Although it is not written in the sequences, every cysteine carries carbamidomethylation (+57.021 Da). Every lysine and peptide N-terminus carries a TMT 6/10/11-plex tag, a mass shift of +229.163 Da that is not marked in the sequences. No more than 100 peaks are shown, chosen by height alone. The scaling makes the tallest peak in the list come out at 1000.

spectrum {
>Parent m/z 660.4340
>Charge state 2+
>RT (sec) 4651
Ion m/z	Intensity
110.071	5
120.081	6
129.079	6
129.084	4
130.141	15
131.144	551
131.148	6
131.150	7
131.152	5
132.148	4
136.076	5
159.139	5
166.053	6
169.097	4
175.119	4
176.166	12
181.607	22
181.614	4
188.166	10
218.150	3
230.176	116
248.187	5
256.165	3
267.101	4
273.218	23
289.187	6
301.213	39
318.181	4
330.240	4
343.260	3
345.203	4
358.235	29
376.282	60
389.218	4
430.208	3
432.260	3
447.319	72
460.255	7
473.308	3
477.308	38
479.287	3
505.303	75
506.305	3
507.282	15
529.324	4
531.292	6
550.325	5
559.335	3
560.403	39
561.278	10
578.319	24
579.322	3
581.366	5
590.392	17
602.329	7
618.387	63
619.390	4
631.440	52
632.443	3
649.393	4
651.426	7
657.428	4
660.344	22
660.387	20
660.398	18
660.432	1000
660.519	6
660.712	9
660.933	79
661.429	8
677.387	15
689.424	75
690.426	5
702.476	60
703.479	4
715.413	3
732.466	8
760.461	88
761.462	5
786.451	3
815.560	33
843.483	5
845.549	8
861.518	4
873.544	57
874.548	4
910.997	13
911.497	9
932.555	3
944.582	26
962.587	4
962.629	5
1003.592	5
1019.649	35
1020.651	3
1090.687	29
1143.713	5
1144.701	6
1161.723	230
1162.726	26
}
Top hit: AGFLAAIAK [0.99]
Mods: only the fixed ones | Formula: C57[13C]8H108N12[15N]2O14 | Precursor error: +11.8 ppm | Organism: Escherichia coli | Observed mass: 1318.853 Da
What each peak is: y1 at 376.282, y2 at 447.319, y3 at 560.403, y4 at 631.440, y5 at 702.476, y6 at 815.560, y7 at 962.629, y8 at 1019.649, b1 at 301.213, b2 at 358.235, b3 at 505.303, b4 at 618.387, b5 at 689.424, b6 at 760.461, b7 at 873.544, b8 at 944.582, y7-NH3(2+) at 473.308, a1 at 273.218, a2 at 330.240, a3 at 477.308, a4 at 590.392, a5 at 661.429, a6 at 732.466, a7 at 845.549, parent-H2O(2+) at 651.426, parent(2+) at 660.432, immonium F at 120.081, tag reporter at 130.141, tag reporter at 131.144, tag reporter at 131.148, tag reporter at 131.150, tag reporter at 131.152, b3 isotope at 506.305, b4 isotope at 619.390, y4 isotope at 632.443, parent(2+) isotope at 660.933, b5 isotope at 690.426, y5 isotope at 703.479, b6 isotope at 761.462, b7 isotope at 874.548, y8 isotope at 1020.651

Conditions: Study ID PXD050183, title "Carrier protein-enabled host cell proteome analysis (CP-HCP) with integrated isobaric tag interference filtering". Source species: Escherichia coli. Sample conditions: strain: DH5-alpha; material: cell lysate digest; medium: LB broth. Peptides were produced with trypsin as the protease. MS2 spectra: HCD, acquired on Orbitrap Fusion.